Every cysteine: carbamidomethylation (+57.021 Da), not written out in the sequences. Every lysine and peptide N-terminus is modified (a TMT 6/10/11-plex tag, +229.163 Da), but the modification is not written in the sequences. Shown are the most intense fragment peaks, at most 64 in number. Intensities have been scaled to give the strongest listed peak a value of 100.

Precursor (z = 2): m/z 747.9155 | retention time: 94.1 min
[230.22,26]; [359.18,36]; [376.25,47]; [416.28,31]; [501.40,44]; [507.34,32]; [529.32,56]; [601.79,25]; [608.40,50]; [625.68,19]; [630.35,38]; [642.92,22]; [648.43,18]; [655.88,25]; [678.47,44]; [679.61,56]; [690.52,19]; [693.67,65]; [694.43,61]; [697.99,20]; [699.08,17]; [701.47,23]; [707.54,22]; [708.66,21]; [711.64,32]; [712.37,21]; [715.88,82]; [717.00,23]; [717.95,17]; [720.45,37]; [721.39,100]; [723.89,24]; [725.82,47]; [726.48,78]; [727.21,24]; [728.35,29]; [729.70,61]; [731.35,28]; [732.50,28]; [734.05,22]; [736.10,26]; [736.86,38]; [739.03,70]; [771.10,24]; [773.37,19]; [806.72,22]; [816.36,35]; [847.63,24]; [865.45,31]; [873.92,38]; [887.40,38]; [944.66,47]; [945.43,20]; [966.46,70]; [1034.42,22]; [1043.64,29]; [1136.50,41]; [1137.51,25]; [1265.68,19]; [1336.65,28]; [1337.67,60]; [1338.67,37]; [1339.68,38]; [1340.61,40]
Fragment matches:
- 376.25: y1 +K
- 507.34: y2 +M
- 608.40: y3 +T
- 865.45: y6 +DAA
- 966.46: y7 +T
- 1136.50: y9 +GI
- 359.18: b1 +E
- 416.28: b2 +G
- 529.32: b3 +I
- 630.35: b4 +T
- 816.36: b6 +DA
- 887.40: b7 +A
- 501.40: a3
- 739.03: prec-H2O^2+
- 1137.51: y9 M+1
Best candidate: EGITDAATMK (prob. 99%)
Precursor mass error: -0.1 ppm; Cleavages seen: 8 of 9; From protein: RAC-gamma serine/threonine-protein kinase (Akt3, Q9WUA6); Residues: 295-304; Species: Mus musculus; Observed mass: 1493.816 Da

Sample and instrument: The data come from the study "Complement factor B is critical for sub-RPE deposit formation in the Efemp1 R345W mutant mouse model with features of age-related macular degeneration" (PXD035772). Taxonomy: Mus musculus. The peptides result from digestion with trypsin. Precursors were fragmented using CID; instrument: Orbitrap Fusion Lumos. The fragment scans are low resolution (about ±0.5 m/z).